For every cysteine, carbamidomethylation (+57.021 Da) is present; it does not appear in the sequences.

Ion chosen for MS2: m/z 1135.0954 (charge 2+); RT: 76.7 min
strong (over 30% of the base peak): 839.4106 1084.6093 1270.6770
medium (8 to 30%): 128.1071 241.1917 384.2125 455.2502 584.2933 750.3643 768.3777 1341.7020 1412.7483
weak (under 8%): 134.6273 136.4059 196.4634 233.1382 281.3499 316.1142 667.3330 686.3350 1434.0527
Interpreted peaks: y11 = 1084.6093, y12 = 1270.6770, y13 = 1341.7020, y14 = 1412.7483, b3 = 384.2125, b4 = 455.2502, b5 = 584.2933, b6-H2O = 667.3330, b7-H2O = 768.3777, b8-H2O = 839.4106, a1 = 128.1071, a2 = 241.1917, internal-DAE = 316.1142
First choice: (ac)-LIDAETTAAAWPNVAAVSITGR [0.40]

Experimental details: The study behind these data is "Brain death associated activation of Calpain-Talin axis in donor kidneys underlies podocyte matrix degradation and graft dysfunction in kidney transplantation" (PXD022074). Taxonomy: Homo sapiens. Experimental condition: run type: fraction series; material: kidney cortex biopsy, pooled; fraction: gel slice 12. The protease used was trypsin. Run on Q Exactive HF.